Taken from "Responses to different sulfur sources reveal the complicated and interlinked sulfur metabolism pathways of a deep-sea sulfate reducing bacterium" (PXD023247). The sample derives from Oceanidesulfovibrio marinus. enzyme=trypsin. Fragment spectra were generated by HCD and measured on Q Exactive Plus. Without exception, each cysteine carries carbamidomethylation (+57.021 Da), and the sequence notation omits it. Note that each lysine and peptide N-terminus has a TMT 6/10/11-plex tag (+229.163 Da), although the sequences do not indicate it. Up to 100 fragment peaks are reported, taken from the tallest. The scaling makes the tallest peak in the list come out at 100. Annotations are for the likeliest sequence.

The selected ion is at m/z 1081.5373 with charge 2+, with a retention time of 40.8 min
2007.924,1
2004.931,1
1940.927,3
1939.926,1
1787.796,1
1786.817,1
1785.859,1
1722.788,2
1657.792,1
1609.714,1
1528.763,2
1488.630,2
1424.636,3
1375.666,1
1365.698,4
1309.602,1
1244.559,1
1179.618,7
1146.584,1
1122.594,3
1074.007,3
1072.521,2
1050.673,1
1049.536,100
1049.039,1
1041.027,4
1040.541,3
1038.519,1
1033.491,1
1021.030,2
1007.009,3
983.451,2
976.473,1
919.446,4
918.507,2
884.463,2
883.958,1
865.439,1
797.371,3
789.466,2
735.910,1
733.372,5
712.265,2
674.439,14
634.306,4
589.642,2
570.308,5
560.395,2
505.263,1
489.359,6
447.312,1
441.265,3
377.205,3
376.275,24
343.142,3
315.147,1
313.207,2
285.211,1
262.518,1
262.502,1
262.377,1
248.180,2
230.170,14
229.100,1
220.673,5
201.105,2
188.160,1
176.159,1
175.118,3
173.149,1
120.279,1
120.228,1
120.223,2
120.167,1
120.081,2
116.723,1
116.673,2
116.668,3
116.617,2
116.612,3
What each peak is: 376.275 = y1 | 489.359 = y2 | 560.395 = y3 | 674.439 = y4 | 789.466 = y5 | 918.507 = y6 | 1122.594 = y8 | 1179.618 = y9 | 1365.698 = y10 | 1528.763 = y11 | 1657.792 = y12 | 1785.859 = y13 | 377.205 = b1 | 505.263 = b2 | 634.306 = b3 | 797.371 = b4 | 983.451 = b5 | 1244.559 = b8 | 1488.630 = b10 | 441.265 = b2-CH4SO | 570.308 = b3-CH4SO | 733.372 = b4-CH4SO | 919.446 = b5-CH4SO | 976.473 = b6-CH4SO | 1033.491 = b7-CH4SO | 1309.602 = b9-CH4SO | 1424.636 = b10-CH4SO | 1609.714 = b12-CH4SO | 1722.788 = b13-CH4SO | 1049.536 = prec-CH4SO(2+) | 1072.521 = prec-H2O(2+) | 120.081 = imm. F | 230.170 = tag ion
Peptide call: M[+15.9949]QEYWGGFEDNAIK
Confidence: firm
Next best: -
Theoretical neutral mass: 2161.0556 Da | Explained intensity: 74% | Precursor neutral mass: 2161.060 Da